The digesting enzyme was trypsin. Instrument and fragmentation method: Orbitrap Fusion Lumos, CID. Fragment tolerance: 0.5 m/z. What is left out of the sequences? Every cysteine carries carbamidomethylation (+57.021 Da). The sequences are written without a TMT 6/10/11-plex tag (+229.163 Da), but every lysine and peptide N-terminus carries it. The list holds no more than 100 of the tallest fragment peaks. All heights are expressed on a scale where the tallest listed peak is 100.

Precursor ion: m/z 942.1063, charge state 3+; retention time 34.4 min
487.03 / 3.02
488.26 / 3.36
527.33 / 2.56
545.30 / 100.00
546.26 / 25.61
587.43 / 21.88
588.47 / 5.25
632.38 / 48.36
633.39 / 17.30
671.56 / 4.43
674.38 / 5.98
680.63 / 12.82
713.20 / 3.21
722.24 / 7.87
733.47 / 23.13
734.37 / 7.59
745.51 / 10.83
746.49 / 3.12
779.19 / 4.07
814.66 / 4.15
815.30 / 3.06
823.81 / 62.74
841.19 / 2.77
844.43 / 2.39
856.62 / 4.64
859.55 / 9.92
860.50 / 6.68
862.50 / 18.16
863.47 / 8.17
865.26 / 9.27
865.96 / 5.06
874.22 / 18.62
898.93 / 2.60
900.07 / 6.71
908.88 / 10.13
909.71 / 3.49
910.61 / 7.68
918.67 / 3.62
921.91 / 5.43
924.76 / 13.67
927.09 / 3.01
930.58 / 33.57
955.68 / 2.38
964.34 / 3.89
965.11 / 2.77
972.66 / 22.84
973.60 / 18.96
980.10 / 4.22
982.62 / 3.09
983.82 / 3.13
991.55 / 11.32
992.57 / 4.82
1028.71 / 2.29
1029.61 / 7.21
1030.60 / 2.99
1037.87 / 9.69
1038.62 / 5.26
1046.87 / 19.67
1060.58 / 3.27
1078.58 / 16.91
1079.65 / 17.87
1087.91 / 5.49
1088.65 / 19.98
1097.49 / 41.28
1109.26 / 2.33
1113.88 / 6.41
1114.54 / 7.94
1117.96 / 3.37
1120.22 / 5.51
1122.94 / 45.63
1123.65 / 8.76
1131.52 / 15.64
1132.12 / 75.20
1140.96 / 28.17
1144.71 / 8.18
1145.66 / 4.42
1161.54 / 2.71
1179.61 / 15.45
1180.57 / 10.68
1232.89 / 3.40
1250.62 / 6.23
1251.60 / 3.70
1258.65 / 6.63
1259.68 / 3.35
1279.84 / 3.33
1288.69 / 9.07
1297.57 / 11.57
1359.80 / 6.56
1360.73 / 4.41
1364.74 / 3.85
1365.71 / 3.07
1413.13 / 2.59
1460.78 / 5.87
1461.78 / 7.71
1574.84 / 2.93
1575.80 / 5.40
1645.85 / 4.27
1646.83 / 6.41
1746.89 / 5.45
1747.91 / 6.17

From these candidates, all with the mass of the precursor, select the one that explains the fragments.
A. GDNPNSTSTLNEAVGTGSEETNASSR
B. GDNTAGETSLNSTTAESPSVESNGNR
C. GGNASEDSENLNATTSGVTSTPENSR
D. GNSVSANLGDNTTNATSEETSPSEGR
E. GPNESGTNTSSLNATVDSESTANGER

Answer: D
Number of matched b and y ions: 5 for A, 6 for B, 3 for C, 26 for D and 5 for E.

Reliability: very strong, 99%
Peaks accounted for: y5 = 545.30, y6 = 632.38, y7 = 733.47, y8 = 862.50, y9 = 991.55, y10 = 1078.58, y11 = 1179.61, y12 = 1250.62, y13 = 1364.74, y16^2 = 841.19, y18^2 = 927.09, b4 = 587.43, b6 = 745.51, b7 = 859.55, b8 = 972.66, b9 = 1029.61, b10 = 1144.71, b11 = 1258.65, b12 = 1359.80, b12^2 = 680.63, b13 = 1460.78, b14 = 1574.84, b15 = 1645.85, b15^2 = 823.81, b16 = 1746.89, b16^2 = 874.22, b19^2 = 1046.87, b20^2 = 1097.49, b21^2 = 1140.96, b24^2 = 1297.57, y5-18 = 527.33, y8-18 = 844.43, y10-18 = 1060.58, b16-18^2 = 865.26, b21-18^2 = 1131.52, y5 M+1 = 546.26, b4 M+1 = 588.47, y6 M+1 = 633.39, y7 M+1 = 734.37, b6 M+1 = 746.49, b7 M+1 = 860.50, y8 M+1 = 863.47, y9 M+1 = 992.57, b9 M+1 = 1030.60, b10 M+1 = 1145.66, y11 M+1 = 1180.57, y12 M+1 = 1251.60, b11 M+1 = 1259.68, b12 M+1 = 1360.73, y13 M+1 = 1365.71, b16 M+1 = 1747.91